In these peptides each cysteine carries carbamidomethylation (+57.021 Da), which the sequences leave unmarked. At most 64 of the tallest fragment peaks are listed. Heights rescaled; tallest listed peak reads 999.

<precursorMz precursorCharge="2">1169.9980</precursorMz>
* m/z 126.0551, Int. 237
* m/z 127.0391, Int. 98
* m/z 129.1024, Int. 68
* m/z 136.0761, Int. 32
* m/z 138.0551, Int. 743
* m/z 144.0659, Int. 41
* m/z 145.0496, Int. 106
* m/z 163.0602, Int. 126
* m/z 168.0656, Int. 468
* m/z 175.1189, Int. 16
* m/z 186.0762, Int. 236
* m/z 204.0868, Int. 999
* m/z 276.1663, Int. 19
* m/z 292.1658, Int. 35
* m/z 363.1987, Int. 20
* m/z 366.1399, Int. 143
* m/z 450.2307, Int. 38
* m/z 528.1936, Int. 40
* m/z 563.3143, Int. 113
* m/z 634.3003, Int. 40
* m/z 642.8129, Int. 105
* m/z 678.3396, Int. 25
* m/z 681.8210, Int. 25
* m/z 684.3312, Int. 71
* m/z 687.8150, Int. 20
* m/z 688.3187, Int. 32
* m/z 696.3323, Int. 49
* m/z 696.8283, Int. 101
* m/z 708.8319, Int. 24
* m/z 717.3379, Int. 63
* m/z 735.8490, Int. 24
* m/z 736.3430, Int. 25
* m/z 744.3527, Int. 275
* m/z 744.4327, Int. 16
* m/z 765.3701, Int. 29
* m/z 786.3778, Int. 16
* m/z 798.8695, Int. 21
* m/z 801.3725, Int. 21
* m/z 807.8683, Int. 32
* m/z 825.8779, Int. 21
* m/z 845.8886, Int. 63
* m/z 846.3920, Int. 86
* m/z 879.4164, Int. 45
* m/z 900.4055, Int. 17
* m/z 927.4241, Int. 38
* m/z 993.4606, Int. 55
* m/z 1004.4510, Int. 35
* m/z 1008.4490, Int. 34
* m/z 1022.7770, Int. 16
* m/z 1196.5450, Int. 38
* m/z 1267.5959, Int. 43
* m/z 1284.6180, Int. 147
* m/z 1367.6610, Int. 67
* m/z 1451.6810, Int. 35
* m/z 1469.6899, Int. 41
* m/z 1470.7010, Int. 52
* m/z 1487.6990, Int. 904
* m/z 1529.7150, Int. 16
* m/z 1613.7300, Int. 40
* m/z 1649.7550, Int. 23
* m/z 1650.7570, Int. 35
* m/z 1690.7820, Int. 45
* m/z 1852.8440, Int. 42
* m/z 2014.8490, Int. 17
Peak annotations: y1 +R at 175.1189 | y2 +T at 276.1663 | y3 +S at 363.1987 | y4 +S at 450.2307 | y5 +I at 563.3143 | y6 +D at 678.3396 | y7 +S at 765.3701 | y8 +N at 879.4164 | y9 +N at 993.4606 | b2 +YK at 292.1658 | oxonium HexNAc fragment at 138.0551 | oxonium HexNAc fragment at 144.0659 | oxonium HexNAc-2H2O at 168.0656 | oxonium HexNAc-H2O at 186.0762 | oxonium HexNAc at 204.0868 | oxonium HexHexNAc at 366.1399 | oxonium Hex2HexNAc at 528.1936 | Y0(2+) at 642.8129 | Y1(2+) at 744.3527 | Y2(2+) at 845.8886 | Y0 at 1284.6180 | Y1 at 1487.6990 | Y2 at 1690.7820 | Y3 at 1852.8440 | immonium Y at 136.0761 | Y2(2+) isotope at 846.3920
Candidate: YKN(+1054.37)NSDISSTR (high)
Theoretical neutral mass: 2337.9806 Da
Mass error: +0.3 ppm
Intensity explained: 73%
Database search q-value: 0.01
Protein match: Immunoglobulin heavy constant mu (IGHM, P01871)
Precursor neutral mass: 2337.981 Da
Order not shown by the fragments: Y1-K2

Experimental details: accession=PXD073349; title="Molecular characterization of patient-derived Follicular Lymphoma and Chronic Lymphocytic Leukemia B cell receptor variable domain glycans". This one is from Homo sapiens. Recorded for this sample: material: B cell receptor immunoglobulin (gel band); isotype: IgM. Peptides were produced with trypsin as the protease. For these measurements the instrument was Orbitrap Exploris 480.